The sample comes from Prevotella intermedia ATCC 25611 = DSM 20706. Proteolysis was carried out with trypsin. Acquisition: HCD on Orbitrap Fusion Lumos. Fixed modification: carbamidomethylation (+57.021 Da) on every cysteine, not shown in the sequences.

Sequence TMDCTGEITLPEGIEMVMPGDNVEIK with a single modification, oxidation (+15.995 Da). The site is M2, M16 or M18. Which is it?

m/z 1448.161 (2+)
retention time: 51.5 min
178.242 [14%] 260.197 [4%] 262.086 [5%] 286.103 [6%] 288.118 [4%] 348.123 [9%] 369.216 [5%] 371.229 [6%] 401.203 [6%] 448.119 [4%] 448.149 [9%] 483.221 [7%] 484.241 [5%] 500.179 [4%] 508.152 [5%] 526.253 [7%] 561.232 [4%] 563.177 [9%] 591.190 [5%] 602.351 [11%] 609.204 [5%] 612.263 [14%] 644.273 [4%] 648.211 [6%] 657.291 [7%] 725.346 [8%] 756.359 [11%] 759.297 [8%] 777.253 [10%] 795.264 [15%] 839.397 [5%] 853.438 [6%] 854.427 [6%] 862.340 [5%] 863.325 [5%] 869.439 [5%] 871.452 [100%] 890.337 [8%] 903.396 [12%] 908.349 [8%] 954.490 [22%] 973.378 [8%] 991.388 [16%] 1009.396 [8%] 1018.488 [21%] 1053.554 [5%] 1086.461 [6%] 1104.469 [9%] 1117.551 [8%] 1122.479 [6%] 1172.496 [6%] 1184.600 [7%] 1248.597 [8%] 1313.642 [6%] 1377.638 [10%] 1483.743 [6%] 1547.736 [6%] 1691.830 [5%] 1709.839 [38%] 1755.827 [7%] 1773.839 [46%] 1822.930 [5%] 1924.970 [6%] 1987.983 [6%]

Site assignment: M18 (TMDCTGEITLPEGIEMVM(+15.99)PGDNVEIK). The evidence from y(9) at 1018.488 and y(10) at 1117.551 fits M18 and not M16. Localization to M18 is in line with b(7) at 795.264, y(9) at 1018.488 and y(16) at 1773.839; localization to M2 is not.

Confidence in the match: 99%
Fragment annotation: 260.197 (y(2)) | 602.351 (y(5)) | 871.452 (y(8)) | 1018.488 (y(9)) | 1117.551 (y(10)) | 1248.597 (y(11)) | 1377.638 (y(12)) | 1547.736 (y(14)) | 1773.839 (y(16)) | 1987.983 (y(18)) | 348.123 (b(3)) | 508.152 (b(4)) | 609.204 (b(5)) | 795.264 (b(7)) | 908.349 (b(8)) | 1009.396 (b(9)) | 1122.479 (b(10)) | 371.229 (y(3)-H2O) | 853.438 (y(8)-H2O) | 854.427 (y(8)-NH3) | 954.490 (y(9)-CH4SO) | 1053.554 (y(10)-CH4SO) | 1184.600 (y(11)-CH4SO) | 1313.642 (y(12)-CH4SO) | 1483.743 (y(14)-CH4SO) | 1709.839 (y(16)-CH4SO) | 1755.827 (y(16)-H2O) | 1822.930 (y(17)-CH4SO) | 591.190 (b(5)-H2O) | 648.211 (b(6)-H2O) | 777.253 (b(7)-H2O) | 890.337 (b(8)-H2O) | 991.388 (b(9)-H2O) | 1104.469 (b(10)-H2O) | 262.086 (internal-CT) | 288.118 (internal-TGE) | 401.203 (internal-TGEI) | 448.149 (internal-CTGE) | 483.221 (internal-PGDNV) | 526.253 (internal-PEGIE) | 612.263 (internal-PGDNVE) | 657.291 (internal-PEGIEM)